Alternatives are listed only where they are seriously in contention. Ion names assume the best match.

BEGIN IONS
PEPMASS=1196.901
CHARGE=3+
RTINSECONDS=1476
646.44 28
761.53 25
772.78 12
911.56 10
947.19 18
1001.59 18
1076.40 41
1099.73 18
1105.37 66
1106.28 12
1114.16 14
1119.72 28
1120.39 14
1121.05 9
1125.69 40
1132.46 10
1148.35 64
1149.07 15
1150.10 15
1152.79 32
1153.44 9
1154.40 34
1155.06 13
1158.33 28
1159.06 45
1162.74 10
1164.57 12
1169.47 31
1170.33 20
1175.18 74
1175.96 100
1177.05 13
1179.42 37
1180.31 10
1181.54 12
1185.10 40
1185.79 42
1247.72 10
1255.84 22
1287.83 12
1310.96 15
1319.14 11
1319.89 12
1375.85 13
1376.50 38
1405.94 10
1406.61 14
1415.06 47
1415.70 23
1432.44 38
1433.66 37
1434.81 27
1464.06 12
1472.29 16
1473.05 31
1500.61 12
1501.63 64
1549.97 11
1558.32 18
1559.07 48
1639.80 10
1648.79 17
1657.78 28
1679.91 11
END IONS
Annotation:
mz,ion
646.44,y5
761.53,y6
911.56,y16 2+
947.19,y17 2+
1158.33,y30 3+
1319.14,y23 2+
1375.85,y24 2+
1415.70,y13-H2O
1432.44,y25 2+
1500.61,y26 2+
Call: DVMQNHLLQMLC(cam)LVAMEKPASTNSDDVRDEK as its M+1 isotope
Conf.: 0.55
Not ruled out: DVMQN(deam)HLLQMLC(cam)LVAMEKPASTNSDDVRDEK (0.20); DVMQ(deam)NHLLQMLC(cam)LVAMEKPASTNSDDVRDEK (0.05)

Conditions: Sampled organism(s): Homo sapiens. Proteolytic enzyme: trypsin. Fragmentation was carried out by CID, with LTQ Orbitrap as the instrument. Fragment tolerance: 0.5 m/z.